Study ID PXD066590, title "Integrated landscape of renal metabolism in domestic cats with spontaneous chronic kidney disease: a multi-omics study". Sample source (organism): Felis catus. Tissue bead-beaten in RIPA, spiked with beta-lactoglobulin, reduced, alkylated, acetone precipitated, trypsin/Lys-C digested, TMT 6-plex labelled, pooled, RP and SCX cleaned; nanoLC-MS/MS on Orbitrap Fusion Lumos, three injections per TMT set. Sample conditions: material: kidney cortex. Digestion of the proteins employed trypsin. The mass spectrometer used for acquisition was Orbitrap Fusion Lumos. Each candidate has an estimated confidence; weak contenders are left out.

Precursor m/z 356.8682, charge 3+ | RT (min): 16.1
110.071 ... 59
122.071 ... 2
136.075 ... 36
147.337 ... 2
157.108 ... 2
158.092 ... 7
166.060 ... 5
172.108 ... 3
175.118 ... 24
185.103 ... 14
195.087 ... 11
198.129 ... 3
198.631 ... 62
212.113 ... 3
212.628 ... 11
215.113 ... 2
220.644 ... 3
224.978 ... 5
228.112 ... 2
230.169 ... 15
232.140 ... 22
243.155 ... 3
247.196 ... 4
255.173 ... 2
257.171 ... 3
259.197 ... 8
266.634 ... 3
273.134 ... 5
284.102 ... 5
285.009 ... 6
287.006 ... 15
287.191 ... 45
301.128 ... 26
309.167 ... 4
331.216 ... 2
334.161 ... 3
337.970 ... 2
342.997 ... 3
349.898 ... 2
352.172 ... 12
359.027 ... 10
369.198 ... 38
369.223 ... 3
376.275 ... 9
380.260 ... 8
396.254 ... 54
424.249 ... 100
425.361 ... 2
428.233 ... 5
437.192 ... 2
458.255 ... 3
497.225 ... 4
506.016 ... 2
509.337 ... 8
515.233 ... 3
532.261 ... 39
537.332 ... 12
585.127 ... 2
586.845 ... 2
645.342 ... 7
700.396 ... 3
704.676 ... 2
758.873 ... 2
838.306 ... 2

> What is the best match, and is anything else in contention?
{"(tmt)-GHIYHGR": "secure"}

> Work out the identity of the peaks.
m/z 175.12: y1
m/z 232.14: y2
m/z 369.20: y3
m/z 185.10: y3^2
m/z 532.26: y4
m/z 266.63: y4^2
m/z 645.34: y5
m/z 287.19: b1
m/z 424.25: b2
m/z 212.63: b2^2
m/z 537.33: b3
m/z 700.40: b4
m/z 157.11: y1-H2O
m/z 158.09: y1-NH3
m/z 215.11: y2-NH3
m/z 352.17: y3-NH3
m/z 515.23: y4-NH3
m/z 259.20: a1
m/z 396.25: a2
m/z 509.34: a3
m/z 195.09: int. HG
m/z 273.13: int. YH-CO
m/z 301.13: int. YH
m/z 110.07: Imm-H
m/z 136.08: Imm-Y
m/z 230.17: intact tag

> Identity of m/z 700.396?
The annotation at m/z 700.396 is b4, which stands for the first 4 residues (GHIY), charge 1+.

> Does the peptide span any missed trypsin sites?
Missed cleavages: none.

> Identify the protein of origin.
N-acylethanolamine-hydrolyzing acid amidase (NAAA, A0ABI7X3X2), residues 135 to 141.

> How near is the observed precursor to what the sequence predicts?
Error in ppm: 0.0 (calculated m/z 356.8682).